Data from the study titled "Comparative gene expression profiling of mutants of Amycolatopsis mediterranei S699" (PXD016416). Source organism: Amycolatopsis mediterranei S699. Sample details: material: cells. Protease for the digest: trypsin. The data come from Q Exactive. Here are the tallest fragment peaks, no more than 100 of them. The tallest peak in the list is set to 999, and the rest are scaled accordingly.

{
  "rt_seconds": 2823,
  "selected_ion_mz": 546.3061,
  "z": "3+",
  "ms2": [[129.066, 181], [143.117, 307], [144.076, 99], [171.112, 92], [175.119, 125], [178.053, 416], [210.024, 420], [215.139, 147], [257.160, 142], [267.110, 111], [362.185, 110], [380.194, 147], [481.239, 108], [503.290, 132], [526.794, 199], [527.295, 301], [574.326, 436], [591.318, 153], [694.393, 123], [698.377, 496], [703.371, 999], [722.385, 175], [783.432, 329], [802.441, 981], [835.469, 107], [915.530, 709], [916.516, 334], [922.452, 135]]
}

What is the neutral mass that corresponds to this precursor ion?
That works out to 1635.896 Da: (m/z − 1.00728) × 3.

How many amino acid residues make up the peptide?
The peptide is 15 residues long.

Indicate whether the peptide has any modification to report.
Modifications to report: none.

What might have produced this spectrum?
* AGLTLEHLVEATQVR, very strong

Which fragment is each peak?
* 175.119 = y1
* 503.290 = y4
* 574.326 = y5
* 703.371 = y6
* 802.441 = y7
* 915.530 = y8
* 526.794 = y9 2+
* 591.318 = y10 2+
* 698.377 = y12 2+
* 783.432 = y14 2+
* 129.066 = b2
* 722.385 = b7
* 835.469 = b8
* 257.160 = y2-NH3
* 916.516 = b9-H2O
* 143.117 = int GL-CO
* 171.112 = int GL
* 215.139 = int LT
* 267.110 = int EH
* 380.194 = int LEH
* 481.239 = int TLEH

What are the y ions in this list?
y1, y4, y5, y6, y7, y8, y9, y10, y12 and y14.

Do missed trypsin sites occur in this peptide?
No missed sites.

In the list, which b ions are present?
b2, b7 and b8.

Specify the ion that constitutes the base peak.
The ion at m/z 703.371 is y6, corresponding to the last 6 residues (EATQVR), charge 1+.